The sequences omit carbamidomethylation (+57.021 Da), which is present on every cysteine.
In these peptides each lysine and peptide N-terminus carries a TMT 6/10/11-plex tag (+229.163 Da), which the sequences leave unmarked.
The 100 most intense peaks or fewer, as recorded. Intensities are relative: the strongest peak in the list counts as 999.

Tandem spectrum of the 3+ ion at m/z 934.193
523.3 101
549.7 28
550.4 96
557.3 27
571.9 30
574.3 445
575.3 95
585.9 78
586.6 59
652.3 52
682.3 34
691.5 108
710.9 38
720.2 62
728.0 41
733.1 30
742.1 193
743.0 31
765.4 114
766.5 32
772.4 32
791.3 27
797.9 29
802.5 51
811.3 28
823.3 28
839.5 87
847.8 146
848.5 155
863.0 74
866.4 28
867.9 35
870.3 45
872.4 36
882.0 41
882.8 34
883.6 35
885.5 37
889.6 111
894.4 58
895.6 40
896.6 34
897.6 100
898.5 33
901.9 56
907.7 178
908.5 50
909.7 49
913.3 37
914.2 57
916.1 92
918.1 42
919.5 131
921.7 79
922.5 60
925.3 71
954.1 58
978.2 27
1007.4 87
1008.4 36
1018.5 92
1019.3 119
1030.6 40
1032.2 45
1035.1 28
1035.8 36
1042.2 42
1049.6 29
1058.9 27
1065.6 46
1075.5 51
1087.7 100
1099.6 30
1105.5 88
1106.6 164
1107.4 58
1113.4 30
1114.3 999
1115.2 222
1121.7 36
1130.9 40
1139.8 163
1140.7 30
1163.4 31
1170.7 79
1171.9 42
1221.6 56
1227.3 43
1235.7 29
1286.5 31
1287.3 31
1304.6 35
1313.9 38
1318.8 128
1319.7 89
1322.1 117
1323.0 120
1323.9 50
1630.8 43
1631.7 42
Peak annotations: 523.3 (y2); 550.4 (b6++); 574.3 (b3); 575.3 (b3 M+1); 652.3 (y3); 691.5 (b9++); 742.1 (b10++); 765.4 (y4); 766.5 (y4 M+1); 847.8 (b12++); 894.4 (y5); 895.6 (y5 M+1); 897.6 (b13++); 954.1 (b14++); 1018.5 (b15++); 1065.6 (y15++); 1099.6 (b6); 1106.6 (y7); 1107.4 (y7 M+1); 1114.3 (y16++); 1139.8 (b17++); 1170.7 (b7); 1235.7 (y18++); 1318.8 (y9); 1319.7 (y9 M+1); 1630.8 (y12); 1631.7 (y12 M+1)
Ranking:
1) TQDPAKAPNTPDVLEIEFK, 0.99
Modifications: only the fixed ones
Theoretical neutral mass: 2799.5627 Da
Explained intensity: 47%
Cleavages seen: 13 of 18
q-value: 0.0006
Source protein: Argininosuccinate synthase (Ass1, P09034)
Protein positions: 210-228
Observed mass: 2799.557 Da
Order not fixed by the main ion series: Q2-D3, A5-K6, P8-N9, P11-D12, F18-K19

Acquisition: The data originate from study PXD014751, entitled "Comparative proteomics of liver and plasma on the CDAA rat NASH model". Organism of origin: Rattus norvegicus. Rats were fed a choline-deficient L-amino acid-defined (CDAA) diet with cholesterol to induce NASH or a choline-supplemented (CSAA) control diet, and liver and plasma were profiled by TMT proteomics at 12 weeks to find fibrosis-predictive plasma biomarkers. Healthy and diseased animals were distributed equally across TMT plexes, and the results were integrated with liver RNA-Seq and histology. Sample details: strain: Han Wistar (RjHan:WI); time: 12 weeks on diet; diet: CDAA and CSAA animals mixed in one TMT plex. The sample was digested using trypsin. These are CID spectra acquired on Orbitrap Fusion Lumos. Expect fragment mass errors of up to 0.5 m/z.